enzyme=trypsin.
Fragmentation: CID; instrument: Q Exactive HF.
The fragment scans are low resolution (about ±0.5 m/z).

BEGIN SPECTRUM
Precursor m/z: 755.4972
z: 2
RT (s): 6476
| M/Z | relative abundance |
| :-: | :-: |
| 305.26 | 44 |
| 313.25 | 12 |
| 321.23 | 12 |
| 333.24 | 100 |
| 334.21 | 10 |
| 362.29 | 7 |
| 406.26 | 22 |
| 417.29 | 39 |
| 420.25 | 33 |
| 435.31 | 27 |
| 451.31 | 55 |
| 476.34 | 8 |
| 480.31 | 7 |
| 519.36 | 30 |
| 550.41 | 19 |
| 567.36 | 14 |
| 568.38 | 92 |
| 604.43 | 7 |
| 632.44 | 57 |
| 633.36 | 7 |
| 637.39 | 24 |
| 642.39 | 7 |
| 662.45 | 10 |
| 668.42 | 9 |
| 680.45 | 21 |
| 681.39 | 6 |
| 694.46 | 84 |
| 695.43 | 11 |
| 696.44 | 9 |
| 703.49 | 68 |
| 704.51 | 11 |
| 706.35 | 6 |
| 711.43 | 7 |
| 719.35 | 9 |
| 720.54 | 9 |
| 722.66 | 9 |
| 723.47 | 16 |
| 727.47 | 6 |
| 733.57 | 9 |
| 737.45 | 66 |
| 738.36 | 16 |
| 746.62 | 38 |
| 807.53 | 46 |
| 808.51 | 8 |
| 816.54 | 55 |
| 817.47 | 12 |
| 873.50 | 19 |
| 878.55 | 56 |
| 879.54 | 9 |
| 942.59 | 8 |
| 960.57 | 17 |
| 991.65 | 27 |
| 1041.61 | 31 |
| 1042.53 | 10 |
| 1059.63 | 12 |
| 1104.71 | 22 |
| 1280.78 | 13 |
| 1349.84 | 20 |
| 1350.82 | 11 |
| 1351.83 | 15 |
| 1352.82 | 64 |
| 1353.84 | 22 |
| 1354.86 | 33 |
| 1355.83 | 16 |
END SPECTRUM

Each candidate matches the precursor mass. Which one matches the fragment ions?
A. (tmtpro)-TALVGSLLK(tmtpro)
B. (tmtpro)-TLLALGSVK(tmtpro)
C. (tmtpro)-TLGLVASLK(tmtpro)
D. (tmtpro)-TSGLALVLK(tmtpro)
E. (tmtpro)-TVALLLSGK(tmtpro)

(tmtpro)-TLLALGSVK(tmtpro) (B).

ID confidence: 0.99
Fragment ions: [(406.26, "b(1)"), (451.31, "y(1)"), (519.36, "b(2)"), (550.41, "y(2)"), (604.43, "a(3)"), (632.44, "b(3)"), (633.36, "b(3) isotope"), (637.39, "y(3)"), (694.46, "y(4)"), (695.43, "y(4) isotope"), (703.49, "b(4)"), (704.51, "b(4) isotope"), (746.62, "prec-H2O++"), (807.53, "y(5)"), (808.51, "y(5) isotope"), (816.54, "b(5)"), (817.47, "b(5) isotope"), (873.50, "b(6)"), (878.55, "y(6)"), (879.54, "y(6) isotope"), (942.59, "b(7)-H2O"), (960.57, "b(7)"), (991.65, "y(7)"), (1059.63, "b(8)"), (1104.71, "y(8)")]